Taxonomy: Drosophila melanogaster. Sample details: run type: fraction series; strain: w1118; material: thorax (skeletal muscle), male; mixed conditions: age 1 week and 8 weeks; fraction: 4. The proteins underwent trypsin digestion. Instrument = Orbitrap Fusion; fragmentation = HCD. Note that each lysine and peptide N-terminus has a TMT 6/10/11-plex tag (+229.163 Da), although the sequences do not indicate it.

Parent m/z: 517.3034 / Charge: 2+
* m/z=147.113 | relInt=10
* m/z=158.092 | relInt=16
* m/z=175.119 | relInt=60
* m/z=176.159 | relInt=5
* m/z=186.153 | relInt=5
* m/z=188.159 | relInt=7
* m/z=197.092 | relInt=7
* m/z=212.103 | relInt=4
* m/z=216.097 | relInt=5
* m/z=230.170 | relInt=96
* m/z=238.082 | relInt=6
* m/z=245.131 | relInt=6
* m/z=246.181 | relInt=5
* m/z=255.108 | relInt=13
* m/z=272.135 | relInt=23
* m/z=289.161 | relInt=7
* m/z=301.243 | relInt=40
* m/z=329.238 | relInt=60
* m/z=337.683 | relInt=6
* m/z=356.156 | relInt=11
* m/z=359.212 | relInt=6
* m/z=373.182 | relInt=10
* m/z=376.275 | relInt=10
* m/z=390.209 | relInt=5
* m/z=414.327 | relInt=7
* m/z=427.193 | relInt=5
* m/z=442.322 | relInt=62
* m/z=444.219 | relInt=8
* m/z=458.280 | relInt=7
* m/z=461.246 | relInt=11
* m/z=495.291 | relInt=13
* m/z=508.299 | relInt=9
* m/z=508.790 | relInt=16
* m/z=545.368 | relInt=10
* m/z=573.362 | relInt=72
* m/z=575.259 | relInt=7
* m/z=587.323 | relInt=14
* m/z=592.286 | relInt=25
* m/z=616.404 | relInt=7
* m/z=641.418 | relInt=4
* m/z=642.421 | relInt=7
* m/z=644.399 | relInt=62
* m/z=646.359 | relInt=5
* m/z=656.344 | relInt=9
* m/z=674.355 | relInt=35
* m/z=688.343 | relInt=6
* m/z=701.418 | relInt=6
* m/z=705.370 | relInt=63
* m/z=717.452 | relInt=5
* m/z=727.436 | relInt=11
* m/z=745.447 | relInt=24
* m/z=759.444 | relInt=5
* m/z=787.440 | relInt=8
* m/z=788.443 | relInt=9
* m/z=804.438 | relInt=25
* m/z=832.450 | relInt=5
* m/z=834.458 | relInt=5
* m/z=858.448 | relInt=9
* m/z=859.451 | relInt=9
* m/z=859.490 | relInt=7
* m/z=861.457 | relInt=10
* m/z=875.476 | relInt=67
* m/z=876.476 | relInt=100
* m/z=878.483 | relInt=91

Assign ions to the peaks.
y1 +R at 175.119; y2 +N at 289.161; y3 +T at 390.209; y4 +A at 461.246; y5 +M at 592.286; y6 +I at 705.370; b1 +V at 329.238; b2 +I at 442.322; b3 +M at 573.362; b4 +A at 644.399; b5 +T at 745.447; b6 +N at 859.490; y1-NH3 at 158.092; y2-NH3 at 272.135; y3-NH3 at 373.182; y4-NH3 at 444.219; y5-NH3 at 575.259; y6-NH3 at 688.343; b5-H2O at 727.436; a1 at 301.243; a2 at 414.327; a3 at 545.368; a4 at 616.404; a5 at 717.452; precursor-H2O²⁺ at 508.299; precursor-NH3²⁺ at 508.790; internal-TN at 216.097; internal-IM at 245.131; cleaved tag at 230.170

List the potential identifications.
1. VIMATNR (confidence 85%)
2. VLMATNR (confidence 15%)
Leucine and isoleucine cannot be told apart here.

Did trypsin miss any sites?
None present.

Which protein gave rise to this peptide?
26S proteasome regulatory subunit 8 (Rpt6, O18413), residues 290 to 296; number of other genes with the same peptide: 6.